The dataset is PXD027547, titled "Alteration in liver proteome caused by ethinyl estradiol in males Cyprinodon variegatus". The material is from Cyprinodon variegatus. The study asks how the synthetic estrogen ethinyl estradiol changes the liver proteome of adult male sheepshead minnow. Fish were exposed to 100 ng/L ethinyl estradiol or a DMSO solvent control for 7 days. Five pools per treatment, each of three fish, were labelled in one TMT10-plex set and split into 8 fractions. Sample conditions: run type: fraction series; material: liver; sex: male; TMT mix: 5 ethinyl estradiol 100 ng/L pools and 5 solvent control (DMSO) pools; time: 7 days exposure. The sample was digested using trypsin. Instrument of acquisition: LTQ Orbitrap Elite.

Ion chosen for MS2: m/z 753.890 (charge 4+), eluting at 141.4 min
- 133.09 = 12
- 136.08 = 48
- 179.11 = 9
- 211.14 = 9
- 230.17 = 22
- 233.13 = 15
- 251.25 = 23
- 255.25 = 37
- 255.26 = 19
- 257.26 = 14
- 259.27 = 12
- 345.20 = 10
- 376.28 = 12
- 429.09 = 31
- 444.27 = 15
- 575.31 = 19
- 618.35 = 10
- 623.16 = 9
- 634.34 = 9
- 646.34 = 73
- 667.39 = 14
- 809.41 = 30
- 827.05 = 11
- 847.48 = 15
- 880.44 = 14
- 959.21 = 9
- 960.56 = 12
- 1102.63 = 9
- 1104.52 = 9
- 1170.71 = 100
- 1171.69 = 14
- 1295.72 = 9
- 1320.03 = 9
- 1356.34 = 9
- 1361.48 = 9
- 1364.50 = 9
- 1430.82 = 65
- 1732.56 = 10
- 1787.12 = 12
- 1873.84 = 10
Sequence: [TMT6plex]-DVMAYANEGDSSLPYPIIADEK[TMT6plex]R
How sure: very high, 99%
Mods: a TMT 6/10/11-plex tag on the N-terminus and a TMT 6/10/11-plex tag on K22; Elemental formula: C127[13C]8H212N30[15N]2O43S; Calculated mass: 3011.5316 Da; Cleavages seen: 11 of 22; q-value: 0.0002; Protein match: Peroxiredoxin-6 (A0A3Q2E494); Residues: 84-106; Taxon: Cyprinodon variegatus; Neutral mass: 3011.531 Da; Order not fixed by the main ion series: N7-L13, P16-I17, A19-R23
Assigned peaks:
ion	m/z
y8	1170.71
b4	646.34
y10	1430.82
imm. Y	136.08
b5	809.41
intact tag	230.17
b3	575.31
y5	847.48
b2	444.27
y9++	667.39
b6	880.44
y6	960.56
a4	618.35
b1	345.20
int LP	211.14